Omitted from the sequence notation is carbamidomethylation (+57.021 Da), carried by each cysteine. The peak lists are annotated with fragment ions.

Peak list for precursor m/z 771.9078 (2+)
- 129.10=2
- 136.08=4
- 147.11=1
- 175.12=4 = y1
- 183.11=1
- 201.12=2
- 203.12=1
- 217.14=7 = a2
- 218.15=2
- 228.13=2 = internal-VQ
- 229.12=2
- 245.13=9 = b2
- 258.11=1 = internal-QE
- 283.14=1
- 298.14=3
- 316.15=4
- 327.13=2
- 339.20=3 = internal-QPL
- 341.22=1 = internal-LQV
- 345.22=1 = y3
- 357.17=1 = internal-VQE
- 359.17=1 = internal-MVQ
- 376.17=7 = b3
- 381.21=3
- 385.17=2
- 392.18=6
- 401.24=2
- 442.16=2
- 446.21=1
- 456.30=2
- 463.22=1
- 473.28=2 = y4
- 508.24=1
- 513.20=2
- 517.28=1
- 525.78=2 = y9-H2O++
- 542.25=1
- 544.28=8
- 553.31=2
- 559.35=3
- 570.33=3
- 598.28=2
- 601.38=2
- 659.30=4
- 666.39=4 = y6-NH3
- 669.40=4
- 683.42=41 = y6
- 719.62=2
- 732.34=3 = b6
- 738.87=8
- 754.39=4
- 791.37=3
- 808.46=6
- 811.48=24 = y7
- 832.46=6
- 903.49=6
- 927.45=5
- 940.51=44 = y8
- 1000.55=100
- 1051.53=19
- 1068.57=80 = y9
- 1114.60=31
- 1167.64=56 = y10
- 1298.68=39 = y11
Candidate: MIMVQEQPLQVAR (prob. 99%)
PTMs: none
Chemical formula: C66H115N19O19S2
Precursor error: -3.1 ppm
Matched intensity: 55%
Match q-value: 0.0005
Protein: AAA+ ATPase domain-containing protein (PPAR00522_LOCUS17297, A0A7S0YRT6)
Residues the ladder does not order: M1-I2, P8-L9, V11-A12

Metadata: Material from Polytomella sp. SAG 198.80 was analysed. Conditions of this sample: strain: SAG 198.80; material: cells; medium: HBP medium with butyrate (1 gC/L); time: exponential growth phase. Enzymatic digestion was performed using trypsin. Spectra were acquired on Q Exactive HF.